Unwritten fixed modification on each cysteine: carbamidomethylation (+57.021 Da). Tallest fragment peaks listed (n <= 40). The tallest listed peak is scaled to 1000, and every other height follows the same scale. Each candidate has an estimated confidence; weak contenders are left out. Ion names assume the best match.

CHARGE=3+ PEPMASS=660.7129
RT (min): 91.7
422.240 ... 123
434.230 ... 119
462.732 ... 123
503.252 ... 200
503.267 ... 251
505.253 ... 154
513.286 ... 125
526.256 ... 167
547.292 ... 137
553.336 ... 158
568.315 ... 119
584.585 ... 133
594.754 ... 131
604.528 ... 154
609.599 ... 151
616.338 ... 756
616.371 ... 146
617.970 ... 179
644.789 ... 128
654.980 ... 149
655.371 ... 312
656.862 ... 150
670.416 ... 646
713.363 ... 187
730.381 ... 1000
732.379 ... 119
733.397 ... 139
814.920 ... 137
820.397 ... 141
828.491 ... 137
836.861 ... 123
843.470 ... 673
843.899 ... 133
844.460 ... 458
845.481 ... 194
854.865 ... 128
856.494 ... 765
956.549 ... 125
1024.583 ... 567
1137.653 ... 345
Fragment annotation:
y4	503.252
y5	616.338
y6	730.381
y7	843.470
y7++	422.240
y8	956.549
b6	670.416
b7	856.494
b9	1024.583
b10	1137.653
y6-NH3	713.363
b5-H2O	553.336
a7	828.491
Match: KLTDIVWPAILNLAQER
Estimated probability: 90%
Modifications: none
Theoretical neutral mass: 1979.1204 Da
Precursor error: -1.8 ppm
Matched intensity: 56%
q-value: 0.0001

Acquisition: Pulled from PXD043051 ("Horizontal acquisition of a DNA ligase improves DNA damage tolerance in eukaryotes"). Taxonomy: Adineta vaga. Conditions of this sample: material: whole animal soluble protein extract. The protease here was trypsin. The data come from timsTOF Pro.